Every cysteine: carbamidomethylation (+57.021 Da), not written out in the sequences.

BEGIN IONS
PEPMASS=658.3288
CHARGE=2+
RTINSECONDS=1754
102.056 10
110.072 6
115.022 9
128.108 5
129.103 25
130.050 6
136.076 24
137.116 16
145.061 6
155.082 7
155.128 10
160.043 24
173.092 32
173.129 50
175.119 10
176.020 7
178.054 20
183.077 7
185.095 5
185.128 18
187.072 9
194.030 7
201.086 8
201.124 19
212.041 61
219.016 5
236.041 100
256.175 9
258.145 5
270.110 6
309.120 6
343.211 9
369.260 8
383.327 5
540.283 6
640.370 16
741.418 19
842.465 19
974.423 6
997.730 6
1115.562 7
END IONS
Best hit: EASGETTGVDITK[Label:13C(6)15N(2)]
Probability: 0.99
Chemical formula: C47[13C]6H90N12[15N]2O24
Mass error: +2.7 ppm
Protein match: Zinc finger CCCH domain-containing protein 11A (ZC3H11A, O75152)
Measured neutral mass: 1314.643 Da
Marked peaks: a(1) = 102.056 | y(1)-H2O = 137.116 | y(1) = 155.128 | a(2) = 173.092 | b(2)-H2O = 183.077 | b(2) = 201.086 | y(2) = 256.175 | int TGV = 258.145 | b(3)-H2O = 270.110 | y(3) = 369.260 | y(6) = 640.370 | y(7) = 741.418 | y(8) = 842.465 | y(11) = 1115.562

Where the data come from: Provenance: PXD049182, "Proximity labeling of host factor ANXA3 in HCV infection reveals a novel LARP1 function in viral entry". The study looks for host proteins near annexin A3 (ANXA3) in hepatitis C virus-infected hepatoma cells, using BioID2 proximity labeling with SILAC quantification. ANXA3-BioID2 or BioID2-only cells, HCV-infected or uninfected, were biotin-labeled. Conditions of this sample: organism: Homo sapiens; hepatitis C virus; strain: Huh7.5; material: cell lysate streptavidin pull-down; extract: biotinylated proteins, streptavidin enrichment, in-gel trypsin digest. The proteins had been digested by trypsin. MS instrument: Q Exactive | fragmentation: HCD.